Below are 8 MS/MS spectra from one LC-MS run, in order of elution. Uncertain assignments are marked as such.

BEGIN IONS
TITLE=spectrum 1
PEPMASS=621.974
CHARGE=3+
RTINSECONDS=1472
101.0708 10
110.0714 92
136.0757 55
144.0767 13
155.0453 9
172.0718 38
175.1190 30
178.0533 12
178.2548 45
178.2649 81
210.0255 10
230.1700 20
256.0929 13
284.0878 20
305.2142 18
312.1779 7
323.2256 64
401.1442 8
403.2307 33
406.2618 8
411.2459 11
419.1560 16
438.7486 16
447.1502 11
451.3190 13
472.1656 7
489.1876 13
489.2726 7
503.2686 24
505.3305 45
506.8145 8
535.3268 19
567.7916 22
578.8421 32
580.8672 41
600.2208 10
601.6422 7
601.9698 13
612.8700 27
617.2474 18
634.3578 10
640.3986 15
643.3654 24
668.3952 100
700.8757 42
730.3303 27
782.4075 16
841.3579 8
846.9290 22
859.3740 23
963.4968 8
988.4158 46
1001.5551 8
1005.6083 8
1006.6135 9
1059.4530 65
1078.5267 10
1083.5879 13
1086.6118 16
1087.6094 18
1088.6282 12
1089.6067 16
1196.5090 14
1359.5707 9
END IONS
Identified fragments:
| m/z | ion |
|---|---|
| 101.0708 | immonium Q |
| 110.0714 | immonium H |
| 136.0757 | immonium Y |
| 155.0453 | internal-N[Ammonia-loss]G |
| 175.1190 | y1 |
| 305.2142 | intact tag |
| 403.2307 | b4^2 |
| 406.2618 | b1 |
| 438.7486 | b5^2 |
| 472.1656 | y4-NH3 |
| 489.1876 | y4 |
| 503.2686 | b6^2 |
| 505.3305 | b2 |
| 567.7916 | b7^2 |
| 600.2208 | y5-NH3 |
| 617.2474 | y5 |
| 640.3986 | a3 |
| 668.3952 | b3 |
| 730.3303 | y6 |
| 841.3579 | y7-H2O |
| 859.3740 | y7 |
| 988.4158 | y8 |
| 1059.4530 | y9 |
| 1196.5090 | y10 |
| 1359.5707 | y11 |
Peptide matches:
1. [TMTpro]-TVYHAEEIQC[Carbamidomethyl]N[Ammonia-loss]GR, leaning

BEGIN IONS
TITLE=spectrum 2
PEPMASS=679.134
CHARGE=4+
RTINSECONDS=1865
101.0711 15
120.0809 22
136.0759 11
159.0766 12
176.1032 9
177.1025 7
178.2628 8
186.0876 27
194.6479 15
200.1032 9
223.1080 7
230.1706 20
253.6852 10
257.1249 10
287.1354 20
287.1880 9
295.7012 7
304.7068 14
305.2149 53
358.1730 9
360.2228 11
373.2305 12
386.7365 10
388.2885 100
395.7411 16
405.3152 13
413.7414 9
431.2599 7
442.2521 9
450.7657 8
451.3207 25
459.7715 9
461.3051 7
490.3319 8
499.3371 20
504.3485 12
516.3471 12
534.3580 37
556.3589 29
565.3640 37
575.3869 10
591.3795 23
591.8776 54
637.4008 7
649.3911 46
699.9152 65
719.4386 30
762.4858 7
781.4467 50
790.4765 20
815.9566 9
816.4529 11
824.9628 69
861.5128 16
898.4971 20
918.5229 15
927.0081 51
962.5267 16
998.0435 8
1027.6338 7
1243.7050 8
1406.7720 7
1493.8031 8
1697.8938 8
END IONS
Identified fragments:
| m/z | ion |
|---|---|
| 101.0711 | immonium Q |
| 120.0809 | immonium F |
| 136.0759 | immonium Y |
| 159.0766 | internal-TG |
| 186.0876 | internal-GQ |
| 200.1032 | internal-QA |
| 257.1249 | internal-GQA |
| 287.1354 | internal-TGQ |
| 287.1880 | b3-H2O^2 |
| 305.2149 | intact tag |
| 358.1730 | internal-TGQA |
| 360.2228 | b4^2 |
| 386.7365 | b5-H2O^2 |
| 395.7411 | b5^2 |
| 405.3152 | a1 |
| 431.2599 | b6^2 |
| 450.7657 | b7-H2O^2 |
| 451.3207 | y1 |
| 459.7715 | b7^2 |
| 499.3371 | y3^2 |
| 516.3471 | b2-H2O |
| 534.3580 | b2 |
| 556.3589 | y4^2 |
| 565.3640 | y2 |
| 591.3795 | b3 |
| 591.8776 | y5^2 |
| 649.3911 | y6^2 |
| 699.9152 | y7^2 |
| 719.4386 | b4 |
| 762.4858 | a5 |
| 781.4467 | y8^2 |
| 790.4765 | b5 |
| 815.9566 | y9-H2O^2 |
| 816.4529 | y9-NH3^2 |
| 824.9628 | y9^2 |
| 861.5128 | b6 |
| 898.4971 | y10^2 |
| 927.0081 | y11^2 |
| 962.5267 | y12^2 |
| 998.0435 | y13^2 |
Peptide matches:
1. K[TMTpro]TGQAAGFSYTDANK[TMTpro]NK[TMTpro], confident
Elemental formula: C101[13C]21H196N26[15N]6O36
Calculated mass: 2712.5017 Da

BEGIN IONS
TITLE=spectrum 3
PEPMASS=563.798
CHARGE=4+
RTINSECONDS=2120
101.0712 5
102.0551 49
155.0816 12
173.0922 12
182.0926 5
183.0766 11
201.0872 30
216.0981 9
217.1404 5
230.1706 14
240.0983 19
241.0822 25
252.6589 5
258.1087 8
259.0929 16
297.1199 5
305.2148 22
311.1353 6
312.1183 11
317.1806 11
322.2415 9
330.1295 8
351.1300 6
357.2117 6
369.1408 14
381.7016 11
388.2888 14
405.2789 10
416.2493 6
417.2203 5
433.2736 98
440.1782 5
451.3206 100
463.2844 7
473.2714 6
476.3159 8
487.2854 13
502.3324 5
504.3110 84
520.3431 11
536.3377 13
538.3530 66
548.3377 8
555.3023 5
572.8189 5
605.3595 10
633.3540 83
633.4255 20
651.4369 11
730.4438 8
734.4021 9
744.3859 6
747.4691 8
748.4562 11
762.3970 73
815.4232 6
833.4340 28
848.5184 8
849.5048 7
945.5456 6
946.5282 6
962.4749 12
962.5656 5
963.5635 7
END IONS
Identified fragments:
| m/z | ion |
|---|---|
| 101.0712 | immonium Q |
| 102.0551 | immonium E |
| 173.0922 | internal-AE-CO |
| 183.0766 | internal-AE-H2O |
| 201.0872 | internal-AE |
| 240.0983 | internal-EQ-H2O |
| 241.0822 | internal-EE-H2O |
| 258.1087 | internal-EQ |
| 259.0929 | internal-EE |
| 305.2148 | intact tag |
| 312.1183 | internal-AEE-H2O |
| 330.1295 | internal-AEE |
| 405.2789 | a1 |
| 416.2493 | y5-NH3^2 |
| 433.2736 | b1 |
| 451.3206 | y1 |
| 473.2714 | y6-NH3^2 |
| 476.3159 | a2 |
| 487.2854 | b2-NH3 |
| 504.3110 | b2 |
| 520.3431 | y2-H2O |
| 538.3530 | y2 |
| 572.8189 | y8-NH3^2 |
| 605.3595 | a3 |
| 633.3540 | b3 |
| 633.4255 | y3-H2O |
| 651.4369 | y3 |
| 734.4021 | a4 |
| 744.3859 | b4-H2O |
| 747.4691 | y4-H2O |
| 748.4562 | y4-NH3 |
| 762.3970 | b4 |
| 815.4232 | b5-H2O |
| 833.4340 | b5 |
| 848.5184 | y5 |
| 962.4749 | b6 |
| 962.5656 | y6 |
Peptide matches:
1. [TMTpro]-QAEEAEEQANT[Dehydrated]NLSK[TMTpro], tentative
2. [TMTpro]-QAEEAEEQANTNLS[Dehydrated]K[TMTpro], doubtful
3. [TMTpro]-QAEEAEE[Dehydrated]QANTNLSK[TMTpro], doubtful
Localization is not certain.

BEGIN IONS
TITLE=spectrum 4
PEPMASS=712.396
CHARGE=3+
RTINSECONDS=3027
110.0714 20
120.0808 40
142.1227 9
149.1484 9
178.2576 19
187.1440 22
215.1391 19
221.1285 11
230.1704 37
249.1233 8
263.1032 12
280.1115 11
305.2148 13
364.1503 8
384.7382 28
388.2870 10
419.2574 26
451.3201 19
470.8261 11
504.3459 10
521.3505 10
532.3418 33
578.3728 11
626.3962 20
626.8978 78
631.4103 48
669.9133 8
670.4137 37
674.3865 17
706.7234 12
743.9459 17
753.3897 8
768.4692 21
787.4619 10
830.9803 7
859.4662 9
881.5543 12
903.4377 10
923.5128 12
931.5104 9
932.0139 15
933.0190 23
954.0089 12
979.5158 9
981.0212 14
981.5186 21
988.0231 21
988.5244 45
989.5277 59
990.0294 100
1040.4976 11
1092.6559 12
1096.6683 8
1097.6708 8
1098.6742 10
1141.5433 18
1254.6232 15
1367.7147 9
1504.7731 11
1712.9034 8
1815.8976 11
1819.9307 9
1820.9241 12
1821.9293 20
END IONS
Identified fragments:
| m/z | ion |
|---|---|
| 110.0714 | immonium H |
| 305.2148 | intact tag |
| 384.7382 | b4^2 |
| 419.2574 | b1 |
| 504.3459 | a2 |
| 532.3418 | b2 |
| 631.4103 | b3 |
| 706.7234 | p-NH3^3 |
| 768.4692 | b4 |
| 881.5543 | b5 |
| 903.4377 | y5 |
| 1040.4976 | y6 |
| 1141.5433 | y7 |
| 1254.6232 | y8 |
| 1367.7147 | y9 |
| 1504.7731 | y10 |
Peptide matches:
1. [TMTpro]-NLVHIITHGEEK[TMTpro]D + a sodium ion in place of a proton (+21.982 Da) (site open), fairly confident

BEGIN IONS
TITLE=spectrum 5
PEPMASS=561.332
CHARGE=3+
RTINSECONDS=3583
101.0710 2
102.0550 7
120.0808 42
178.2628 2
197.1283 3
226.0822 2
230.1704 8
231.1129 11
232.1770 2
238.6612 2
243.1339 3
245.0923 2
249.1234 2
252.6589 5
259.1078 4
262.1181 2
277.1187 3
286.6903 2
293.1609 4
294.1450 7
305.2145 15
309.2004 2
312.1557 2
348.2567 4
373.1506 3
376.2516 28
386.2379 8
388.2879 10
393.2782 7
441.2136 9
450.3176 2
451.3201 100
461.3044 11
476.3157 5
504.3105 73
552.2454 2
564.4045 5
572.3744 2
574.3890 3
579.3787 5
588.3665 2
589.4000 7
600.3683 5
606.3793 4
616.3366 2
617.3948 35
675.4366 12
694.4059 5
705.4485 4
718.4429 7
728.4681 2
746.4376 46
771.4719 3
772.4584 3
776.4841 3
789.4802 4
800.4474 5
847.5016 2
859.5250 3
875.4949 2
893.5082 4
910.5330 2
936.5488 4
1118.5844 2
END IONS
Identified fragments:
| m/z | ion |
|---|---|
| 101.0710 | immonium Q |
| 102.0550 | immonium E |
| 120.0808 | immonium F |
| 226.0822 | internal-N[Ammonia-loss]Q |
| 243.1339 | internal-LE |
| 245.0923 | internal-FN[Ammonia-loss] |
| 249.1234 | internal-EF-CO |
| 259.1078 | internal-EF-H2O |
| 277.1187 | internal-EF |
| 305.2145 | intact tag |
| 348.2567 | a1 |
| 373.1506 | internal-FN[Ammonia-loss]Q |
| 376.2516 | b1 |
| 451.3201 | y1 |
| 476.3157 | a2 |
| 504.3105 | b2 |
| 564.4045 | y2 |
| 589.4000 | a3 |
| 600.3683 | b3-NH3 |
| 617.3948 | b3 |
| 675.4366 | y3-NH3 |
| 718.4429 | a4 |
| 746.4376 | b4 |
| 771.4719 | y4-H2O |
| 772.4584 | y4-NH3 |
| 789.4802 | y4 |
| 875.4949 | b5-H2O |
| 893.5082 | b5 |
| 936.5488 | y5 |
| 1118.5844 | b7 |
Peptide matches:
1. [TMTpro]-AQLEFN[Ammonia-loss]QIK[TMTpro], tentative
2. [TMTpro]-AQLEFNQ[Ammonia-loss]IK[TMTpro], doubtful
Localization is not certain.

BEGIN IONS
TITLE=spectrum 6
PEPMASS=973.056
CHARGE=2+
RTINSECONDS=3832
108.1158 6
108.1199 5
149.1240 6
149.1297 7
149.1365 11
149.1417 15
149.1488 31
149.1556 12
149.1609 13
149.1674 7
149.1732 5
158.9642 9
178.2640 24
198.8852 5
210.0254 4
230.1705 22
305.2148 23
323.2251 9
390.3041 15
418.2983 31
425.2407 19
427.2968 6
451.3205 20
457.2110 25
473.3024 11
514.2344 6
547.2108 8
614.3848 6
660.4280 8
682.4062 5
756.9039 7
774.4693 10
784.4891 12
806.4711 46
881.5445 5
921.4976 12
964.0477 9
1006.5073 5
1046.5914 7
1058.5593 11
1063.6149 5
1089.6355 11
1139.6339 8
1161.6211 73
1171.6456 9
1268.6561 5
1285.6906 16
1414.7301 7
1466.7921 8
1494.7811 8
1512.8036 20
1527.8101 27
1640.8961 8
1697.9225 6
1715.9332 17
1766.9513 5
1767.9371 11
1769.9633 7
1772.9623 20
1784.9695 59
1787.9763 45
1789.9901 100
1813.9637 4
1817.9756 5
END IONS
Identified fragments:
| m/z | ion |
|---|---|
| 305.2148 | intact tag |
| 390.3041 | a1 |
| 418.2983 | b1 |
| 451.3205 | y1 |
| 614.3848 | y2 |
| 660.4280 | b3 |
| 774.4693 | b4 |
| 784.4891 | y4 |
| 921.4976 | y5 |
| 964.0477 | p-H2O^2 |
| 1058.5593 | y6 |
| 1161.6211 | b7 |
| 1171.6456 | y7 |
| 1268.6561 | y8-NH3 |
| 1285.6906 | y8 |
| 1414.7301 | y9 |
| 1466.7921 | a10 |
| 1494.7811 | b10 |
| 1527.8101 | y10 |
Peptide matches:
1. [TMTpro]-IIENLHDVAYK[TMTpro] + a sodium ion in place of a proton (+21.982 Da) (site open), fairly confident

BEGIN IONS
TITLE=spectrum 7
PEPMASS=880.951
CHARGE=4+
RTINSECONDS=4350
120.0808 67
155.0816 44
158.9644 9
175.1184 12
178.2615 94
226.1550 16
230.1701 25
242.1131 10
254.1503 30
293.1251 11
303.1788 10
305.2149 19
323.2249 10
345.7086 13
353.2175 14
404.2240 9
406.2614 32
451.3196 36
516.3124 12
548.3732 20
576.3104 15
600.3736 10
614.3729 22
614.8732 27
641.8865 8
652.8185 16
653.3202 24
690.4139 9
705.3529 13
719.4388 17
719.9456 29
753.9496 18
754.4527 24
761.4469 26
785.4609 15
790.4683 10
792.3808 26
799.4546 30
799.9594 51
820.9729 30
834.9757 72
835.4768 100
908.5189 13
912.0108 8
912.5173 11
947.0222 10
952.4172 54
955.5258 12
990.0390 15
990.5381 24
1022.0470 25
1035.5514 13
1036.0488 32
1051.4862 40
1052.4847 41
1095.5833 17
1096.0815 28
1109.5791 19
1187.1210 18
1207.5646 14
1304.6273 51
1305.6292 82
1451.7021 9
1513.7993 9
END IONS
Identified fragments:
| m/z | ion |
|---|---|
| 120.0808 | immonium F |
| 175.1184 | y1 |
| 242.1131 | internal-PGS |
| 254.1503 | internal-PGV |
| 303.1788 | y3 |
| 305.2149 | intact tag |
| 353.2175 | internal-PGVV |
| 404.2240 | y4 |
| 406.2614 | b1 |
| 516.3124 | b7^2 |
| 576.3104 | y6 |
| 614.3729 | b9^2 |
| 614.8732 | b9^2 M+1 |
| 652.8185 | y13^2 |
| 653.3202 | y13^2 M+1 |
| 705.3529 | y7 |
| 719.4388 | b11^2 |
| 719.9456 | b11^2 M+1 |
| 792.3808 | y8 |
| 799.4546 | b12^2 |
| 799.9594 | b12^2 M+1 |
| 834.9757 | b13^2 |
| 835.4768 | b13^2 M+1 |
| 912.0108 | b15^2 |
| 912.5173 | b15^2 M+1 |
| 947.0222 | b16-NH3^2 |
| 952.4172 | y9 |
| 955.5258 | b16^2 |
| 1035.5514 | b17^2 |
| 1036.0488 | b17^2 M+1 |
| 1051.4862 | y10 |
| 1052.4847 | y10 M+1 |
| 1207.5646 | y12 |
| 1304.6273 | y13 |
| 1451.7021 | y14 |
Peptide matches:
1. [TMTpro]-TP[Oxidation]GLSVRPVPLC[Carbamidomethyl]APGSC[Carbamidomethyl]FPGVVC[Carbamidomethyl]SETATGAR, leaning

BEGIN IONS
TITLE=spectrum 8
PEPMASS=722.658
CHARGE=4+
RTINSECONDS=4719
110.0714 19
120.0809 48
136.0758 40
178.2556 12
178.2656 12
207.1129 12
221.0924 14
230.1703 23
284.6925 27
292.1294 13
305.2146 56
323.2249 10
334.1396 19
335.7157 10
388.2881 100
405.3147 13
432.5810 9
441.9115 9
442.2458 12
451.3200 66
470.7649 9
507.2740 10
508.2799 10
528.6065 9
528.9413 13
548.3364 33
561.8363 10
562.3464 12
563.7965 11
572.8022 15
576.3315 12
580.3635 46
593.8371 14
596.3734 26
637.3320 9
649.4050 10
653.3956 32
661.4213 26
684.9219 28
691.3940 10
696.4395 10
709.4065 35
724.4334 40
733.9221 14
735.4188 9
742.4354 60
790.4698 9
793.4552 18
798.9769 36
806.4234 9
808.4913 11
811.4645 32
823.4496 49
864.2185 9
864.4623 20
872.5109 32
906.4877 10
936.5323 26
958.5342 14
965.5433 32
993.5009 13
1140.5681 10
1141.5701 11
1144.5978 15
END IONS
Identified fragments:
| m/z | ion |
|---|---|
| 120.0809 | immonium F |
| 136.0758 | immonium Y |
| 221.0924 | internal-YG |
| 292.1294 | internal-YGA |
| 305.2146 | intact tag |
| 334.1396 | internal-FGE |
| 405.3147 | a1 |
| 451.3200 | y1 |
| 470.7649 | b6-H2O^2 |
| 508.2799 | b7^2 |
| 548.3364 | internal-DK[TMTpro] |
| 563.7965 | b8-H2O^2 |
| 572.8022 | b8^2 |
| 580.3635 | y2 |
| 596.3734 | b2 |
| 637.3320 | b9-H2O^2 |
| 653.3956 | b3 |
| 661.4213 | internal-IDK[TMTpro] |
| 684.9219 | y6^2 |
| 691.3940 | y3-H2O |
| 696.4395 | a4 |
| 709.4065 | y3 |
| 724.4334 | b4 |
| 733.9221 | y7-NH3^2 |
| 742.4354 | y7^2 |
| 790.4698 | y8-NH3^2 |
| 793.4552 | b5-H2O |
| 798.9769 | y8^2 |
| 806.4234 | y4-NH3 |
| 808.4913 | internal-FIDK[TMTpro] |
| 811.4645 | b5 |
| 823.4496 | y4 |
| 872.5109 | y9^2 |
| 936.5323 | y5 |
| 958.5342 | b6 |
| 965.5433 | y11^2 |
| 1144.5978 | b8 |
Peptide matches:
1. K[TMTpro]YGASFGEFIDK[TMTpro]LNEEK[TMTpro], confident
Elemental formula: C114[13C]21H210N24[15N]6O38
Calculated mass: 2886.5949 Da

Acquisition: The sample derives from Mus musculus. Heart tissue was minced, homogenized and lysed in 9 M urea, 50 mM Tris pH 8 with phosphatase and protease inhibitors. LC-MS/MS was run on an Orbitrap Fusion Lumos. Sample details: material: heart. Enzyme used for proteolysis: trypsin. The instrument in this experiment was Orbitrap Fusion Lumos; ions were fragmented by HCD.